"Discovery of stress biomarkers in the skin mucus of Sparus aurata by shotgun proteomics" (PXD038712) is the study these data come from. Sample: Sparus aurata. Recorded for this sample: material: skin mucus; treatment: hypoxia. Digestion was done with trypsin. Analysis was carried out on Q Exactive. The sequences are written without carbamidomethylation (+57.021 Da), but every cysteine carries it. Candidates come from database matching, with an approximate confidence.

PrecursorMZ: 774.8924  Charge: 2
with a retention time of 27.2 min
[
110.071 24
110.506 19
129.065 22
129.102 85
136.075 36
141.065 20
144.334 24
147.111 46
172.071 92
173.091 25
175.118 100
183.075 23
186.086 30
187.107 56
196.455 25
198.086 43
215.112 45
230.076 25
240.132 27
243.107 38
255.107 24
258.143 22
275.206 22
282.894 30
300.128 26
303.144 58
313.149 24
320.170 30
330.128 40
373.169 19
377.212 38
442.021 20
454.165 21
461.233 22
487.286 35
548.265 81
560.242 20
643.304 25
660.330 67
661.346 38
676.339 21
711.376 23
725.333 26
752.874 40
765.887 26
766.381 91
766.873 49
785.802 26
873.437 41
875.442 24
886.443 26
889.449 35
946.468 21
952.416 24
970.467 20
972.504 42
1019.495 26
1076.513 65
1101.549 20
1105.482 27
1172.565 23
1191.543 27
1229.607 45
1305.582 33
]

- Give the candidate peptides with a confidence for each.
  YRQEVNVGPETTR 0.99

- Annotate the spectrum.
  - imm(Y), 136.075
- y1, 175.118
- b2-NH3, 303.144
- b2, 320.170
- y3, 377.212
- b4-NH3, 560.242
- y6-NH3, 643.304
- y6, 660.330
- b5, 676.339
- p-H2O²⁺, 765.887
- p-NH3²⁺, 766.381
- y8, 873.437
- b7, 889.449
- b8, 946.468
- y9, 972.504
- y10, 1101.549
- b10, 1172.565
- y11, 1229.607

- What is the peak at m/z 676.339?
  The annotation at m/z 676.339 is b5, which stands for the first 5 residues (YRQEV), charge 1+.